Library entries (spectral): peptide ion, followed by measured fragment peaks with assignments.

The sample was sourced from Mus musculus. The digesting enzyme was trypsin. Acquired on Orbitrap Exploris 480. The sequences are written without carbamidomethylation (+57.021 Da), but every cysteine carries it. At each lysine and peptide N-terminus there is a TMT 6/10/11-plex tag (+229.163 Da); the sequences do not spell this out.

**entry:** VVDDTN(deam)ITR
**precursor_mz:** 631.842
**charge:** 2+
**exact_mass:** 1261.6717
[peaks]
110.072, 71
112.087, 35 immonium R-NH3
116.070, 39
120.081, 34
136.075, 34
144.077, 45
158.093, 60 y1-NH3+
175.119, 409 y1+
185.216, 38
188.159, 59
197.128, 42
230.170, 619 tag ion
248.182, 121
253.241, 488
255.261, 691
257.255, 883
259.141, 110 y2-NH3+
261.268, 999
276.167, 65 y2+
296.973, 42
301.244, 174 a1+
329.237, 240 b1+
371.204, 51
389.251, 501 y3+
428.307, 106 b2+
447.137, 64 internal-DDTN(deam)
543.336, 161 b3+
605.325, 389 y5+
658.360, 242 b4+
720.345, 240 y6+
835.375, 77 y7+
874.436, 768 b6+
934.451, 143 y8+
987.507, 78
1087.533, 119
1104.553, 231
1105.561, 654
1107.560, 75
$$$$
Probability: 99%

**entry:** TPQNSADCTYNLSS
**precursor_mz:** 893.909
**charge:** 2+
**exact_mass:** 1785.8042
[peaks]
136.076, 919 immonium Y
200.140, 211 internal-NL-CO
228.135, 178 internal-NL
230.170, 590 tag ion
237.124, 163
248.181, 309
251.248, 606
255.261, 736
257.254, 545
261.269, 601
278.114, 233 internal-YN
295.141, 222
303.223, 191 a1+
331.218, 632 b1+
379.208, 369
405.723, 175
556.328, 675 b3+
575.374, 265
613.257, 223 internal-PQNSAD
670.374, 580 b4+
739.400, 657 b5-H2O+
751.543, 377
757.407, 451 b5+
760.439, 244
761.439, 685
800.447, 173 a6+
828.449, 397 b6+
873.515, 249
874.518, 633
943.467, 999 b7+
973.586, 160
1007.664, 182
1012.499, 219
1075.507, 172 a8+
1087.627, 218
1103.503, 354 b8+
1176.557, 179 a9+
1186.529, 400 b9-H2O+
1204.535, 372 b9+
1245.695, 170
$$$$
Probability: 99%

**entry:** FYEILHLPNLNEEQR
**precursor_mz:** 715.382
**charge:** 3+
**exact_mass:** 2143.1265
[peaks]
110.071, 999 immonium H
120.081, 51 immonium F
136.076, 44 immonium Y
175.119, 124 y1+
212.103, 96 internal-PN
223.155, 62 internal-LH-CO
230.170, 143 tag ion
251.150, 40 internal-LH
251.248, 170
255.262, 134
257.254, 135
259.275, 170
261.268, 173
303.178, 113 y2+
325.187, 46 internal-LPN
376.279, 45
377.240, 53 b1+
390.209, 65
436.245, 49
473.330, 67
515.344, 42
529.317, 58
540.300, 95 b2+
545.300, 52
616.390, 68
641.349, 50 a3+
669.345, 722 b3+
675.304, 60 y5+
729.475, 50
754.437, 103 a4+
782.429, 860 b4+
788.389, 80 y6+
867.526, 55
895.513, 792 b5+
902.431, 116 y7+
982.459, 91 y8-NH3+
999.486, 999 y8+
1032.575, 43 b6+
1112.568, 144 y9+
1249.618, 47 y10+
$$$$
Probability: 99%

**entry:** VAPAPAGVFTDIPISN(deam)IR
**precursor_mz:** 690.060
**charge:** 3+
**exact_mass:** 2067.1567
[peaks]
120.081, 425 immonium F
136.076, 99
141.102, 42 internal-AP-CO
169.097, 68 internal-AP
175.119, 143 y1+
183.149, 95 internal-IP-CO
211.144, 54 internal-IP
226.119, 197 internal-PAG
230.170, 78 tag ion
231.113, 55
251.248, 49
255.261, 43
259.275, 43
261.268, 49
271.177, 43 y2-NH3+
288.203, 583 y2+
297.192, 48
301.243, 56 a1+
329.238, 125 b1+
346.140, 79 internal-FTD-H2O
364.150, 69 internal-FTD
400.276, 336 b2+
413.203, 101 internal-PISN(deam)
490.263, 57 y4+
497.327, 43 b3+
540.371, 129 a4+
568.366, 999 b4+
603.345, 42 y5+
665.417, 195 b5+
683.374, 76 y6-NH3+
700.399, 731 y6+
708.460, 64 a6+
736.456, 312 b6+
793.477, 981 b7+
813.484, 326 y7+
864.549, 112 a8+
892.546, 239 b8+
928.509, 151 y8+
1029.557, 185 y9+
1176.624, 164 y10+
$$$$
Probability: 99%